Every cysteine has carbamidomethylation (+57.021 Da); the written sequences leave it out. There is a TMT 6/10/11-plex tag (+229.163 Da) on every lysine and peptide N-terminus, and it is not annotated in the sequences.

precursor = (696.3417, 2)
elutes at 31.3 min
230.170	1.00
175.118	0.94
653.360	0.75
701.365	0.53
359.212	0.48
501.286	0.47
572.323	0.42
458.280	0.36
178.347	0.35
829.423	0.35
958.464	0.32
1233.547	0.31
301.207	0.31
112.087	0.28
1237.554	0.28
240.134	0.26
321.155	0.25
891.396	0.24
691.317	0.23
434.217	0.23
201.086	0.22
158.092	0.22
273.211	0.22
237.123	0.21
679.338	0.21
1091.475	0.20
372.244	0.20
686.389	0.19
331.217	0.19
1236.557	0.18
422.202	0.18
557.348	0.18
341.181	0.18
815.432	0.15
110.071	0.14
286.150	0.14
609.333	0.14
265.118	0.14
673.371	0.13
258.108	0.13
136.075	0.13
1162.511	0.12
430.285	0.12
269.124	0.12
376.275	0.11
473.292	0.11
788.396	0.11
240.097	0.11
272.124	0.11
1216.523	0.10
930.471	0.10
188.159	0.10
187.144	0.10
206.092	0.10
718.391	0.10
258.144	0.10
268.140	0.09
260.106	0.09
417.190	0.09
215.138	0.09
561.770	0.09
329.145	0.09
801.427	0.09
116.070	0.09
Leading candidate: AAEAEQEMQR
Chance of being right: 99%
Modifications: only the fixed ones
Formula: C53[13C]4H95N16[15N]O21S
Calculated mass: 1390.6714 Da
Precursor error: -1.8 ppm
Share of listed intensity explained: 49%
Backbone bonds with an ion: 8 of 9
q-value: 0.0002
Residues whose order the peaks leave open: M8-Q9
Annotated peaks:
  112.087 imm. R-NH3
  158.092 y1-NH3
  175.118 y1
  230.170 intact tag
  272.124 internal-AEA
  273.211 a1
  286.150 y2-NH3
  301.207 b1
  329.145 internal-AEQ
  372.244 b2
  417.190 y3-NH3
  434.217 y3
  473.292 a3
  501.286 b3
  572.323 b4
  673.371 a5
  691.317 y5
  701.365 b5
  801.427 a6
  829.423 b6
  891.396 y7
  930.471 a7
  958.464 b7
  1091.475 y9

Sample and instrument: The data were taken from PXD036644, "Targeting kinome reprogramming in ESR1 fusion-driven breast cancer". The study covers Homo sapiens and Mus musculus. Sample details: material: patient-derived xenograft tumor; clinical group: ER-positive breast cancer; fraction: 04. Proteins were subjected to digestion with trypsin. The fragmentation method was HCD, and the measurements were made on LTQ Orbitrap.